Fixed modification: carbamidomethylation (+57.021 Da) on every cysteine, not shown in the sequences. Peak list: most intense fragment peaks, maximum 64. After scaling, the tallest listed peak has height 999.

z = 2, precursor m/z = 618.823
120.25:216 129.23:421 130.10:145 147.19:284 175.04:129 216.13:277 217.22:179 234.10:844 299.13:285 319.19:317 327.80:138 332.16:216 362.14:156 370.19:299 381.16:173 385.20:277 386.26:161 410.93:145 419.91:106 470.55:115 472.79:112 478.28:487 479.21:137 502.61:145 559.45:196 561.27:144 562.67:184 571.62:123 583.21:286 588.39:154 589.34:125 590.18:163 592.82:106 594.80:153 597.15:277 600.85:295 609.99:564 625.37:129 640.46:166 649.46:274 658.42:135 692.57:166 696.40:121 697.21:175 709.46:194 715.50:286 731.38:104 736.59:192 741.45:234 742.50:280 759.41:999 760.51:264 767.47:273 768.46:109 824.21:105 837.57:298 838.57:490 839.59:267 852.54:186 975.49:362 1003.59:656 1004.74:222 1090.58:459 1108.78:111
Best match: RIDWSTPFSK
Reliability: 0.99
Modifications: none | Share of listed intensity explained: 44% | Bonds covered: 6 of 9 | Protein: Acetyl-coenzyme A synthetase (acsA, A9W5V0) | Position in protein: 44-53 | Order not fixed by the main ion series: R1-D3, W4-S5
Interpreted peaks:
  120.25 imm(F)
  129.23 a1
  147.19 y1
  216.13 y2-H2O
  234.10 y2
  381.16 y3
  385.20 b3
  478.28 y4
  479.21 y4+i
  609.99 precursor-H2O^2
  658.42 b5
  731.38 a6
  741.45 b6-H2O
  759.41 b6
  760.51 b6+i
  852.54 y7
  1003.59 b8
  1004.74 b8+i
  1090.58 b9

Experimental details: Biological source: Methylorubrum extorquens PA1. Sample conditions: strain: PA1; material: bacterial cells. Peptides were generated by digestion with trypsin. These are HCD spectra acquired on Orbitrap Fusion. Fragment masses are of low resolution, good to about 0.5 m/z.